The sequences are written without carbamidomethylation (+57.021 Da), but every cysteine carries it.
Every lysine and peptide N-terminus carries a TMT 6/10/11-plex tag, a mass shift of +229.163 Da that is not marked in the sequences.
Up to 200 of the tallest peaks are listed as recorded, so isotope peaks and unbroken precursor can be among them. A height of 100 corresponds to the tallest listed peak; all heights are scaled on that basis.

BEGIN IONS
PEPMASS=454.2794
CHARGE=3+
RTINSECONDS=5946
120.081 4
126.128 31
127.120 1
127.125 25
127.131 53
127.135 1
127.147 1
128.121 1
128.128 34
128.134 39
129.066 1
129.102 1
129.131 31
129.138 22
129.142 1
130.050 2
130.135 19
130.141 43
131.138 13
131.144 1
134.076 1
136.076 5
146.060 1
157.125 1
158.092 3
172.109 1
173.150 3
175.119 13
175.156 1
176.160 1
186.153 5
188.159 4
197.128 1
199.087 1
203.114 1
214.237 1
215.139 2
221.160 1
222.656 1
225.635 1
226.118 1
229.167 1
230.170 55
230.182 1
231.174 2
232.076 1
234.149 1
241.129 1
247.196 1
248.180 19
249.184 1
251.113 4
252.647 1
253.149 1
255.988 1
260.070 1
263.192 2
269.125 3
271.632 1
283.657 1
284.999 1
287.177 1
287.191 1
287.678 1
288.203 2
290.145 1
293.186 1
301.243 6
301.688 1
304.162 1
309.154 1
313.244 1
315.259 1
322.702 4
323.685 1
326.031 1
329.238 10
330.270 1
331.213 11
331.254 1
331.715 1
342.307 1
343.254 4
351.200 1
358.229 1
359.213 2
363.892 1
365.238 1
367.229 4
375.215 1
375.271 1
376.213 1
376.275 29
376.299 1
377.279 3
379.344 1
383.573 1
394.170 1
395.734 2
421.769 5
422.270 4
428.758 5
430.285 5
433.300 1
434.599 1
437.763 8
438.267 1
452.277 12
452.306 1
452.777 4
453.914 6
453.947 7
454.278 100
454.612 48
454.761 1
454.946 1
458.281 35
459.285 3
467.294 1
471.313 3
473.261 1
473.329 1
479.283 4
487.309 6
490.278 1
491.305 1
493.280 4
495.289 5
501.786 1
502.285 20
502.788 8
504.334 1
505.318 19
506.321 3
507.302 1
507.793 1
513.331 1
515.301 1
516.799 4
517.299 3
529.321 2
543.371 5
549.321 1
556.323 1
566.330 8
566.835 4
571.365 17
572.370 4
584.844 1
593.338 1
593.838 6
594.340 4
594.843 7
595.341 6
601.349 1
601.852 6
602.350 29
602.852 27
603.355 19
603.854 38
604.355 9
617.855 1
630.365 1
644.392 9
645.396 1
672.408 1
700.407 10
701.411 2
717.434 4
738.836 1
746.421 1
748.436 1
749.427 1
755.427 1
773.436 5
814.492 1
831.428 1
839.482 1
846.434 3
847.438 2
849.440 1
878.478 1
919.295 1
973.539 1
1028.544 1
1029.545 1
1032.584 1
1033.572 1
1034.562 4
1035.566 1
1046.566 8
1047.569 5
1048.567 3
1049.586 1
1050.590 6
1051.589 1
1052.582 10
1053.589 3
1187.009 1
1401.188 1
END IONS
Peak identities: reporter at 126.13, reporter at 127.12, reporter at 127.13, reporter at 127.13, reporter at 127.14, reporter at 128.13, reporter at 128.13, reporter at 129.13, reporter at 129.14, reporter at 129.14, reporter at 130.14, reporter at 130.14, reporter at 131.14, reporter at 131.14, whole tag at 230.17, whole tag 13C at 231.17, a1+ at 301.24, y3-NH3++ at 322.70, b1+ at 329.24, y3++ at 331.21, y3++ 13C at 331.72, y1+ at 376.28, y1+ 13C at 377.28, y4++ at 395.73, b5++ at 428.76, a2+ at 430.29, y5++ at 452.28, y5++ 13C at 452.78, parent+++ at 454.28, parent+++ 13C at 454.61, parent+++ 13C2 at 454.95, b2+ at 458.28, b2+ 13C at 459.29, y2-H2O+ at 487.31, b6++ at 493.28, y2+ at 505.32, y2+ 13C at 506.32, y6-H2O++ at 507.79, y6++ at 516.80, y6++ 13C at 517.30, a3+ at 543.37, b3+ at 571.37, b3+ 13C at 572.37, y3-NH3+ at 644.39, y3-NH3+ 13C at 645.40, a4+ at 672.41, b4+ at 700.41, b4+ 13C at 701.41, y4-NH3+ at 773.44, b5-NH3+ at 839.48, y6+ at 1032.58
Top candidate: VELEREK
How sure: firm, 99%
Competing matches: none
Modifications: only the fixed ones | Monoisotopic mass: 1359.8128 Da | Mass error: +2.6 ppm | Share of listed intensity explained: 62% | Backbone bonds with an ion: 6 of 6 | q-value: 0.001 | Organism: Homo sapiens | Precursor neutral mass: 1359.816 Da

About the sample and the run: Origin (species): Homo sapiens. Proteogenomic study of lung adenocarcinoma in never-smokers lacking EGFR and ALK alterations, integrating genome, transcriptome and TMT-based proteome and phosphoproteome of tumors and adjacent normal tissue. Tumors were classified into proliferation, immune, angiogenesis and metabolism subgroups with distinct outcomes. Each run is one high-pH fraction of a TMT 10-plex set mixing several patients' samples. Sample details: material: lung tissue; clinical group: never-smoker lung adenocarcinoma without EGFR or ALK alteration; extract: tryptic peptides, high-pH reversed-phase fraction, global proteome; fraction: 9. Enzymatic digestion was performed using trypsin. Instrument used: Q Exactive. Fragmentation used: HCD.